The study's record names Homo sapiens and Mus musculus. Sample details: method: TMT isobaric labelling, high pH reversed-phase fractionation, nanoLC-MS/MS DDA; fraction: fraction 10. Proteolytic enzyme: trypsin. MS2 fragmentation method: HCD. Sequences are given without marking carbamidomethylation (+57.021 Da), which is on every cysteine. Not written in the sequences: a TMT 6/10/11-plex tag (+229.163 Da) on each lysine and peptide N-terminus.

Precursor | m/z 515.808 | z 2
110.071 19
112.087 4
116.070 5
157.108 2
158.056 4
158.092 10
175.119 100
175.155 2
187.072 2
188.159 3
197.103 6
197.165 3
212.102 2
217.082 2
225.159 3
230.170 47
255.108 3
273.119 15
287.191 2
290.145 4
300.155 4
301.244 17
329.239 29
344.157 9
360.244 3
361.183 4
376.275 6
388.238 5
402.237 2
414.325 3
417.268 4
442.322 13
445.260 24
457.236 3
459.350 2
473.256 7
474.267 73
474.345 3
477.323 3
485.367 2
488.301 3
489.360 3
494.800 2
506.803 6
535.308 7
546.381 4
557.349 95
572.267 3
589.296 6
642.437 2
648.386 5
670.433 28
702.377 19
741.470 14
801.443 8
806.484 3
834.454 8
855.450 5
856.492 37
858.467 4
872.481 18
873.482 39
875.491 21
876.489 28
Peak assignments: {"175.12": "y1 +R", "290.15": "y2 +D", "361.18": "y3 +A", "474.27": "y4 +L", "589.30": "y5 +D", "702.38": "y6 +L", "329.24": "b1 +V", "442.32": "b2 +L", "557.35": "b3 +D", "670.43": "b4 +L", "741.47": "b5 +A", "856.49": "b6 +D", "157.11": "y1-H2O", "158.09": "y1-NH3", "273.12": "y2-NH3", "344.16": "y3-NH3", "457.24": "y4-NH3", "572.27": "y5-NH3", "301.24": "a1", "414.33": "a2", "642.44": "a4", "506.80": "prec-H2O^2", "187.07": "int(AD)", "300.16": "int(DLA)", "112.09": "imm. R-NH3", "230.17": "cleaved tag"}
ID: VLDLADR, probability 0.99
Modifications: only the fixed ones
Molecular formula: C42[13C]4H80N11[15N]O14
Calculated mass: 1029.6021 Da
Cleavages seen: 6 of 6
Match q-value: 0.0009
Precursor neutral mass: 1029.601 Da
Residues the ladder does not order: none